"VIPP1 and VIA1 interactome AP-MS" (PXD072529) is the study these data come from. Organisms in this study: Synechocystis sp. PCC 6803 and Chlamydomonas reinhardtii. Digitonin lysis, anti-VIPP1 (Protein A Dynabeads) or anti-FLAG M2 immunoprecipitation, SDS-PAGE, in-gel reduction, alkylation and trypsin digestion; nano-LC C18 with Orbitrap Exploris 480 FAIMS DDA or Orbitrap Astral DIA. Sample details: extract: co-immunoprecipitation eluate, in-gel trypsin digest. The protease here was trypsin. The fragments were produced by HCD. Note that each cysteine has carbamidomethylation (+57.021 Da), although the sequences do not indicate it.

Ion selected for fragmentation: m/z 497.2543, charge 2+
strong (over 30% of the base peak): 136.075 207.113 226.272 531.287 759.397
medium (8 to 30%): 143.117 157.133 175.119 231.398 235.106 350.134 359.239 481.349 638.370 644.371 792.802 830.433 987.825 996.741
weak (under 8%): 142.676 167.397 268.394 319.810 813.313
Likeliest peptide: YADIGDALR
Confidence: 99%
Modified residues: none; Calculated monoisotopic mass: 992.4927 Da; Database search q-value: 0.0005; Source protein: Uncharacterized protein (CHLRE_05g233305v5, A0A2K3DRU1); Residues: 375-383; Neutral mass: 992.494 Da; Order taken from the database: G5-D6, A7-L8
Matched peaks: imm. Y at 136.075, y7 at 759.397, a2 at 207.113, y5 at 531.287, y8 at 830.433, b3 at 350.134, y3 at 359.239, b2 at 235.106, y6 at 644.371, y1 at 175.119